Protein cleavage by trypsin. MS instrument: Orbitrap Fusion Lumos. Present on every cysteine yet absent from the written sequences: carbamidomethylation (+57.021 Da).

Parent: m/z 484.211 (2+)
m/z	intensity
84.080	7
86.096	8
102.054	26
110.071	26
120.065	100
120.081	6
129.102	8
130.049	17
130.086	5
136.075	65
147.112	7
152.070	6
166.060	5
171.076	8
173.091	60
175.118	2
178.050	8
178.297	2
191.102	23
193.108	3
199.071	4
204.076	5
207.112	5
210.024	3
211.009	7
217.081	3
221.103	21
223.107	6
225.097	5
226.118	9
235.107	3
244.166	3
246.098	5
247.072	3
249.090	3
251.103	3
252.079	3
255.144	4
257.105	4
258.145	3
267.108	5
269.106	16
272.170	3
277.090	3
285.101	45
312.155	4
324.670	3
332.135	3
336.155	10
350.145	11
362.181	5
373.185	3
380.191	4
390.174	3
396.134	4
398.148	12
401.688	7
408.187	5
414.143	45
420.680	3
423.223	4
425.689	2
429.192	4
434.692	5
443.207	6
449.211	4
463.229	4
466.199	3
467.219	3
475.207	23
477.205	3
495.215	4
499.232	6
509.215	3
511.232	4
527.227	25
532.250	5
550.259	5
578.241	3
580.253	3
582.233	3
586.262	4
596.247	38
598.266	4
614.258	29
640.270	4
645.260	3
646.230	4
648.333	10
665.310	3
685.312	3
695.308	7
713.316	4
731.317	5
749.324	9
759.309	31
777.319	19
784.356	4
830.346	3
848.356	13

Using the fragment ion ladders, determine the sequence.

The 2+ precursor at m/z 484.211 corresponds to a neutral mass of 966.407 Da.

Series: b; read from: N-terminus; start: a proton (1.007):
b2 285.101: +284.094 = a gap (could be H + M(+15.99), in either order)
b3 414.143: +129.042 = E
b4 527.227: +113.084 = L/I
b5 614.258: +87.031 = S
b6 777.319: +163.061 = Y
b7 848.356: +71.037 = A
MH+ less water exceeds the last b ion by 101.05, corresponding to T

Result: [284.094]ELSYAT, incomplete where a mass is shown. L is written for L/I.

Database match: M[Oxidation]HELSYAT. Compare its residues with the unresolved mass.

284.094 = M[Oxidation]H (calculated 284.094)
Total: 966.412 Da calculated, 966.407 Da from the precursor.

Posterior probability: 95%
Close rivals: MH[Oxidation]ELSYAT [5%]
Interpreted peaks, assuming the first:
120.07,y1
136.08,imm(Y)
173.09,y2-H2O
414.14,b3
285.10,b2
596.25,b5-H2O
759.31,b6-H2O
614.26,b5
110.07,imm(H)
102.05,y1-H2O
527.23,b4
191.10,y2
475.21,parent-H2O(2+)
221.10,b2-CH4SO
777.32,b6
848.36,b7
350.15,b3-CH4SO
336.16,y3-H2O
749.32,a6
86.10,imm(L/I)
401.69,y7-H2O(2+)
499.23,a4
223.11,SY-CO internal
550.26,b5-CH4SO
267.11,HE internal
362.18,HEL-H2O internal
207.11,YA-CO internal
784.36,b7-CH4SO
380.19,HEL internal
463.23,b4-CH4SO
396.13,b3-H2O
586.26,a5
257.11,a2
830.35,b7-H2O
665.31,y6-H2O
509.22,b4-H2O
235.11,YA internal
467.22,HELS internal
251.10,SY internal